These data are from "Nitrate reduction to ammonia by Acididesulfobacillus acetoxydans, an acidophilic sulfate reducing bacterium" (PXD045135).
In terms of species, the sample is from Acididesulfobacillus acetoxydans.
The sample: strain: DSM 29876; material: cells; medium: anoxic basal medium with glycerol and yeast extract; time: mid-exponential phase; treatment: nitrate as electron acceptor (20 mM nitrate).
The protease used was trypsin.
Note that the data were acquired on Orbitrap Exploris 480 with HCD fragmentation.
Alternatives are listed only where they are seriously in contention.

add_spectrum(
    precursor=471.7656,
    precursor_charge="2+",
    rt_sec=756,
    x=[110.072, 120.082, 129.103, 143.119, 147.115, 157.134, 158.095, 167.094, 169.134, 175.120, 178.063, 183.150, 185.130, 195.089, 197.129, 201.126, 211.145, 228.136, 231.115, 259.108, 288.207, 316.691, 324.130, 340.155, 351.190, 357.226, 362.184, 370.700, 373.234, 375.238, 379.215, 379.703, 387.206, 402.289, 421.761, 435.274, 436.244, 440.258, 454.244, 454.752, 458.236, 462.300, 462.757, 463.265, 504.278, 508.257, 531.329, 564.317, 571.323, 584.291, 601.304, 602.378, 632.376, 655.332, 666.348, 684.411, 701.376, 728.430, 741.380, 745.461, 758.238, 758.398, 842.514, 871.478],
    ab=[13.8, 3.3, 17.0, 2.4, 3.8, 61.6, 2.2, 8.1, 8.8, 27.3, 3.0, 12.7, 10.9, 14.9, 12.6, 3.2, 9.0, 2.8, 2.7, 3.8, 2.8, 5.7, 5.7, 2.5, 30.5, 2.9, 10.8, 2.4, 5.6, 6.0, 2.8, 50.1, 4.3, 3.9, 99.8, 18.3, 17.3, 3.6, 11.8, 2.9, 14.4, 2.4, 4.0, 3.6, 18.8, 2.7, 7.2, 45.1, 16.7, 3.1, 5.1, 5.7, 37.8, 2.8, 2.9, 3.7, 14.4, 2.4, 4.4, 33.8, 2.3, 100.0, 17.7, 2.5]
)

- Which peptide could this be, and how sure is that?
  AIGHEFIR
Estimated probability: 99%

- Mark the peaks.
  y6 (758.40) | a2 (157.13) | y6²⁺ (379.70) | y4 (564.32) | y5²⁺ (351.19) | y1 (175.12) | y3 (435.27) | y7²⁺ (436.24) | internal-GH (195.09) | y5 (701.38) | imm. H (110.07) | b2 (185.13) | internal-GH-CO (167.09) | internal-GHE (324.13) | y6-NH3 (741.38) | parent-H2O²⁺ (462.76) | imm. F (120.08) | b4 (379.22) | b6 (655.33) | y2 (288.21) | b5 (508.26) | y7 (871.48) | y6-H2O²⁺ (370.70) | y1-NH3 (158.10)

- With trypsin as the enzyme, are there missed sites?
  None.

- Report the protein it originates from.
  GMP synthase [glutamine-hydrolyzing] (guaA, A0A8S0VWK5), residues 301 to 308.

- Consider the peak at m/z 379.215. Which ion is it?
  You are looking at b4 at m/z 379.215, which corresponds to the first 4 residues (AIGH), charge 1+.